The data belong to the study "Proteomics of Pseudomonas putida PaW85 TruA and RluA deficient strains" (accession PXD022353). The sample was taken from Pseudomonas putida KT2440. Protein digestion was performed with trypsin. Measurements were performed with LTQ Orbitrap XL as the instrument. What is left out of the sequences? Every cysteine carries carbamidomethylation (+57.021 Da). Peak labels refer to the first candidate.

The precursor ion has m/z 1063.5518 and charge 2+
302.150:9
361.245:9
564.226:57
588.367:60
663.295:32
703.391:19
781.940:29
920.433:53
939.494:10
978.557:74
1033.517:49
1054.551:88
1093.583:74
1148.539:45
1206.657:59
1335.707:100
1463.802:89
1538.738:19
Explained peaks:
y3 361.245
y5 588.367
y6 703.391
y8 978.557
y9 1093.583
y10 1206.657
y11 1335.707
y12 1463.802
y13^2 781.940
y16^2 939.494
b5 564.226
b6 663.295
b8 920.433
b9 1033.517
b10 1148.539
b13 1538.738
b3-18 302.150
p-18^2 1054.551
Top candidate: FTAEDVKEIDFKDLNTLK, probability 99%
PTMs: none
Chemical formula: C96H152N22O32
Theoretical neutral mass: 2125.0943 Da
Explained intensity: 100%
Bonds covered: 10 of 17
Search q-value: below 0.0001
Source protein: Small ribosomal subunit protein bS18 (rpsR, Q88DE9)
Protein's organism: Pseudomonas putida
Neutral mass: 2125.089 Da